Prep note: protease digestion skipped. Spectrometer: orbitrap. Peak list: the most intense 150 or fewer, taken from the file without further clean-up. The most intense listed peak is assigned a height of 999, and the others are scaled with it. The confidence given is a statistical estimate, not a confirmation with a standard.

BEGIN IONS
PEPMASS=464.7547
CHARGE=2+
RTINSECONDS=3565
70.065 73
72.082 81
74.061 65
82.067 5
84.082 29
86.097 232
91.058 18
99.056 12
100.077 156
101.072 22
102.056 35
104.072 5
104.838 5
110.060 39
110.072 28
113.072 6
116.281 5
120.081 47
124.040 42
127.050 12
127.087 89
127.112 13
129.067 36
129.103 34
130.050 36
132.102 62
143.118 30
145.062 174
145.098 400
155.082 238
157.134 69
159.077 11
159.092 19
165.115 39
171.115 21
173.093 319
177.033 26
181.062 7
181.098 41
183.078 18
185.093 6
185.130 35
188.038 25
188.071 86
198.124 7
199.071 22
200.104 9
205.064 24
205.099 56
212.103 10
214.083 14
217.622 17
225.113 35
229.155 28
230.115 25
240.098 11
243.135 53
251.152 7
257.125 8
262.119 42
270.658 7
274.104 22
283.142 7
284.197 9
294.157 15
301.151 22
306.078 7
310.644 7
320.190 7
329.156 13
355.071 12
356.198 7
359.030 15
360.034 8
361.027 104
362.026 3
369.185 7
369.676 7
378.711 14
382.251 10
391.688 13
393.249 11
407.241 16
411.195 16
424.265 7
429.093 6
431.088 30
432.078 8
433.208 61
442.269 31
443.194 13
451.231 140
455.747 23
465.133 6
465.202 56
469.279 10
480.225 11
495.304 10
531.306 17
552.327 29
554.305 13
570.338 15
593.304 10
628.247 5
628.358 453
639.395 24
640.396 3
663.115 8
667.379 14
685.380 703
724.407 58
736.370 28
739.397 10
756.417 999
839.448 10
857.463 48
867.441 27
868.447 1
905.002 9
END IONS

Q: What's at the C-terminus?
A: W, that is, tryptophan.

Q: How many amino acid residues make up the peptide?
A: 9 residues long.

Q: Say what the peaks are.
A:
m/z 70.065: immonium P
m/z 74.061: immonium T
m/z 86.097: immonium L/I
m/z 101.072: int AG-CO
m/z 129.067: int AG
m/z 143.118: int LG-CO
m/z 145.098: a2
m/z 155.082: b2-H2O
m/z 159.092: immonium W
m/z 171.115: int LG
m/z 173.093: b2
m/z 205.099: y1
m/z 212.103: int TAG-H2O
m/z 230.115: int TAG
m/z 262.119: y2
m/z 283.142: b4-H2O
m/z 301.151: b4
m/z 378.711: y7^2+
m/z 424.265: int GPRL
m/z 455.747: parent-H2O^2+
m/z 531.306: y4
m/z 554.305: b6
m/z 628.358: y5
m/z 685.380: y6
m/z 724.407: b8
m/z 756.417: y7
m/z 839.448: y8-H2O
m/z 857.463: y8

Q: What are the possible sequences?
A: ATAGPRLGW 99%

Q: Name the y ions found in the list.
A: y1, y2, y4, y5, y6, y7 and y8.

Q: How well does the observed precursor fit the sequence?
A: theoretical_mz=464.7536; error=+2.4 ppm.

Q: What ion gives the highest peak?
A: That's y7 at m/z 756.417, in other words the last 7 residues (AGPRLGW), charge 1+.

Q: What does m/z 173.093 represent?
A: The ion b2 gives the peak at m/z 173.093; it corresponds to the first 2 residues (AT), charge 1+.